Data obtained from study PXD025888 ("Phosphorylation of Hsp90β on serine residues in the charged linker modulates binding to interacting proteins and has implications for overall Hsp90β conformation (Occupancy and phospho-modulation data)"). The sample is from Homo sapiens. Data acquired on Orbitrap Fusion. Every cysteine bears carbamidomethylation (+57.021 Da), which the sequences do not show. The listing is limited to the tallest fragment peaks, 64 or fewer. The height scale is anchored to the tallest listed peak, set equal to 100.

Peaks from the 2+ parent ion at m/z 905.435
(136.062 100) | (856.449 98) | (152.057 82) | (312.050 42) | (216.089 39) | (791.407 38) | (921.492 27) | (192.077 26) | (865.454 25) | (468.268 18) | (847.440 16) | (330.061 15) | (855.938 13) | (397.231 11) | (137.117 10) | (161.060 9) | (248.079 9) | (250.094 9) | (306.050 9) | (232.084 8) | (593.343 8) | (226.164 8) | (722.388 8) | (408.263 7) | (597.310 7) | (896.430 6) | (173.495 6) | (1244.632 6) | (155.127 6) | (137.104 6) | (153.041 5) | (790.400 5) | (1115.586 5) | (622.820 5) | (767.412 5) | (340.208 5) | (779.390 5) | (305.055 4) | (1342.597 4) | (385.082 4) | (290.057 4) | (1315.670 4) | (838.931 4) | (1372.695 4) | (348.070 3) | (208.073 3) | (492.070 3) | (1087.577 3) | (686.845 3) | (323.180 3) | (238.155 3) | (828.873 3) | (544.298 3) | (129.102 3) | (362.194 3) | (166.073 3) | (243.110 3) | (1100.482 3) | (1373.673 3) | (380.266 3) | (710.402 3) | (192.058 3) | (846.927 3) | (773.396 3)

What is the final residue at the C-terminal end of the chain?
Lysine, i.e. K.

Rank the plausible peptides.
R[Label:13C(6)15N(4)]AAVGQES[Phospho]PGGLEAGNAK[Label:13C(6)15N(2)]
Match probability: 0.99
Alternatives: n/a

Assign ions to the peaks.
137.117 y1-H2O, 155.127 y1, 226.164 y2, 238.155 b2, 243.110 int. AGN, 323.180 y3-NH3, 340.208 y3, 380.266 a4, 397.231 y4, 408.263 b4, 468.268 y5, 593.343 b6, 597.310 y6, 622.820 b13-H3PO4++, 686.845 b15-H3PO4++, 710.402 y7, 722.388 b7, 767.412 y8, 773.396 y17-H3PO4++, 779.390 b17-H3PO4++, 791.407 b8-H3PO4, 856.449 prec-H3PO4++, 896.430 prec-H2O++, 921.492 y10, 1100.482 b11, 1115.586 b12-H3PO4, 1244.632 b13-H3PO4, 1315.670 b14-H3PO4, 1342.597 b13, 1372.695 b15-H3PO4